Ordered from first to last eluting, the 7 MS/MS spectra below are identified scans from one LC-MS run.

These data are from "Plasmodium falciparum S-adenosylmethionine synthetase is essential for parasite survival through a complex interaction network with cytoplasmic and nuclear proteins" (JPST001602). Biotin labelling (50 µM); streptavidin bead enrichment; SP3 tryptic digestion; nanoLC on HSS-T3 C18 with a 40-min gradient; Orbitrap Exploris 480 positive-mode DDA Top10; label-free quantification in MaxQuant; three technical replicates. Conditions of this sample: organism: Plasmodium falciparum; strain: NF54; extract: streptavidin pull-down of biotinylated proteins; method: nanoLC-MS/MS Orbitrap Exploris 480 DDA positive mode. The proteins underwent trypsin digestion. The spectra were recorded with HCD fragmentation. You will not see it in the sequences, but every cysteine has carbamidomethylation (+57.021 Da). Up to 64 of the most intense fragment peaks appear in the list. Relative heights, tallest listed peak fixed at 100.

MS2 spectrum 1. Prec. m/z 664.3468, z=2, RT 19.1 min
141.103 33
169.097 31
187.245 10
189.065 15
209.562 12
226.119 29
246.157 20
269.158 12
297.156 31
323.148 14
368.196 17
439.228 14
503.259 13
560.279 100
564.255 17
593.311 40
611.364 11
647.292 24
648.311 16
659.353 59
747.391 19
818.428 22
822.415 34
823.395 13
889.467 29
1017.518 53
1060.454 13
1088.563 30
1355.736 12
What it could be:
1) AAPAGAAAVETAEAK (0.99)
Marked peaks: y11 at 1017.518, y13(2+) at 593.311, int. APAG at 297.156, y12 at 1088.563, y9 at 889.467, int. PAG at 226.119, y8 at 818.428, y7 at 747.391, b5 at 368.196, b6 at 439.228

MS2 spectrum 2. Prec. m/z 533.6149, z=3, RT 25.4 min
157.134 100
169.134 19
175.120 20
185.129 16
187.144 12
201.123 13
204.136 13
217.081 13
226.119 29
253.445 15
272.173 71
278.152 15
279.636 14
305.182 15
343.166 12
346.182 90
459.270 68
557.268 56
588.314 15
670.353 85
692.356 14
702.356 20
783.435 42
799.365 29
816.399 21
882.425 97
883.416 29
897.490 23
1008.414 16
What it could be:
1) N[Deamidated]GRVEILNNELGNR (0.95)
Marked peaks: y3 at 346.182, b6 at 670.353, y4 at 459.270, b5 at 557.268, b7 at 783.435, y7-NH3 at 799.365, b8 at 897.490, y7 at 816.399, y6 at 702.356, y1 at 175.120, y5 at 588.314, y6-NH3(2+) at 343.166

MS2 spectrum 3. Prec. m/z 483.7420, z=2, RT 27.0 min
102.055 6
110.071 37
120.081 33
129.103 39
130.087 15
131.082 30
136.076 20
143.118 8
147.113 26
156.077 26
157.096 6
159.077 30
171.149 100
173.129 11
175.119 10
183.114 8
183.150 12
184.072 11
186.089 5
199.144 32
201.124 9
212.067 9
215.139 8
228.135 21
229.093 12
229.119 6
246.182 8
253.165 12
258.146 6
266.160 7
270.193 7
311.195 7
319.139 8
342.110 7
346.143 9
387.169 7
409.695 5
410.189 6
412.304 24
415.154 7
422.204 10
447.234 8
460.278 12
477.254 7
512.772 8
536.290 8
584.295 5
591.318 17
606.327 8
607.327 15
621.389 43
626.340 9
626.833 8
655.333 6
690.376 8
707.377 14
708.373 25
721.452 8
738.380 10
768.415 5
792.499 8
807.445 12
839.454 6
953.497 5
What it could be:
1) NNFMDVVK (0.90)
Marked peaks: y1-H2O at 129.103, imm. F at 120.081, y1 at 147.113, y5 at 591.318, y1-NH3 at 130.087, y4 at 460.278, b2 at 229.093, b2-NH3 at 212.067, y2 at 246.182

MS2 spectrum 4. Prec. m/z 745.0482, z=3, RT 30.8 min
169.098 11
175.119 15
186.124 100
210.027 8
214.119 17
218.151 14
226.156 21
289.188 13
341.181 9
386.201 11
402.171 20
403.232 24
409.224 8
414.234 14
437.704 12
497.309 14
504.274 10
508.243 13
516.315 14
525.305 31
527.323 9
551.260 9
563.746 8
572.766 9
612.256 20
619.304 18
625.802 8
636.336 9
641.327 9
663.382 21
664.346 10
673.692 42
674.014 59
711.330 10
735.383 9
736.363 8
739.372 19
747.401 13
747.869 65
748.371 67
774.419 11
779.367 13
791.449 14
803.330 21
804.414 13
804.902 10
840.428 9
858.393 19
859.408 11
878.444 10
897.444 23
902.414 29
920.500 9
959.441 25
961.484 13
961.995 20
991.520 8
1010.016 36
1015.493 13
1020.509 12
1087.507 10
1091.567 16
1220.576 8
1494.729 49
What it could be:
1) NVPKDALPFTECLKDTVER selected as M+1 (0.95)
Marked peaks: a2 at 186.124, y12(2+) 13C at 748.371, y12(2+) at 747.869, y12 at 1494.729, y17(2+) at 1010.016, int. PKDAL at 525.305, y3 at 403.232, y15(2+) at 897.444, y5 at 619.304, b2 at 214.119, y1 at 175.119, y6 at 747.401, y16(2+) at 961.484, y13(2+) at 804.414, y8 at 1020.509, y3-NH3 at 386.201, y4 at 504.274, int. PKD at 341.181, y16(3+) at 641.327, y10(2+) at 625.802

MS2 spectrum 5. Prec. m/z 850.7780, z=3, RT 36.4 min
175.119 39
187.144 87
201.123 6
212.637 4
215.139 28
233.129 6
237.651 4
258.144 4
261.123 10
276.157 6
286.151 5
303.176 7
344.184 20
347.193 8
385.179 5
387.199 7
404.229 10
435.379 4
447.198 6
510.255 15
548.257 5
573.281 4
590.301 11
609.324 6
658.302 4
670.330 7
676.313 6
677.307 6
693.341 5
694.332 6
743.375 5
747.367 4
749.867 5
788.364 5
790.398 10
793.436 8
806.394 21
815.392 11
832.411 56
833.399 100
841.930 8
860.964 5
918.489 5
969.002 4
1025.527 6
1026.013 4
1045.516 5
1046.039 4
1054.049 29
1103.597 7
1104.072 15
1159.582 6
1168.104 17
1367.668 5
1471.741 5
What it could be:
1) TIEVGNTDAEGRLTLADALVYAEK selected as M+1 (0.90)
Marked peaks: a2 at 187.144, y20(2+) at 1054.049, b2 at 215.139, b3 at 344.184, y22(2+) at 1168.104, y4 at 510.255, y3 at 347.193, y7 at 793.436, b13-NH3(2+) at 670.330, y19(2+) at 1025.527, y22-NH3(2+) at 1159.582, y5 at 609.324, y2 at 276.157, y20-NH3(2+) at 1045.516, y2-H2O at 258.144

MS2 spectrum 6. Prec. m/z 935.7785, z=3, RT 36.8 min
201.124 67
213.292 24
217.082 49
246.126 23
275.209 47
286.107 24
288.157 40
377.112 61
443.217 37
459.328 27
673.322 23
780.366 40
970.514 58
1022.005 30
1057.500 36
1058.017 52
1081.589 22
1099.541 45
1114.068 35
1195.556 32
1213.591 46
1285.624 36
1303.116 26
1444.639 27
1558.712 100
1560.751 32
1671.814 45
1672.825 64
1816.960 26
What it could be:
1) SISECLAEEIINCANESSSSYAIKK selected as M+2 (0.90)
Marked peaks: y14 at 1558.712, b2 at 201.124, y15 13C at 1672.825, int. SEC at 377.112, y9 at 970.514, int. SE at 217.082, y2 at 275.209, y11 at 1213.591, y15 at 1671.814, b3 at 288.157, int. LAEE at 443.217, y19(2+) at 1057.500, y20(2+) at 1114.068, y18(2+) at 1022.005, y4 at 459.328

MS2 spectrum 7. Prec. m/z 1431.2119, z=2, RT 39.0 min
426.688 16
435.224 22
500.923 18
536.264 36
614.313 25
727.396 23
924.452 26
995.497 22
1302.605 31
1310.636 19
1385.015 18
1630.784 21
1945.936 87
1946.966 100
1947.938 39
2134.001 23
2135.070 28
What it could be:
1) TIVADNLSTPFATNLCFATTSVTSGSGK selected as M+1 (0.90)
Marked peaks: y19 at 1945.936, y6 at 536.264, y13 at 1302.605, y10 at 924.452, b6 at 614.313, b7 at 727.396, y21 at 2134.001, y5 at 435.224, y11 at 995.497, y16 at 1630.784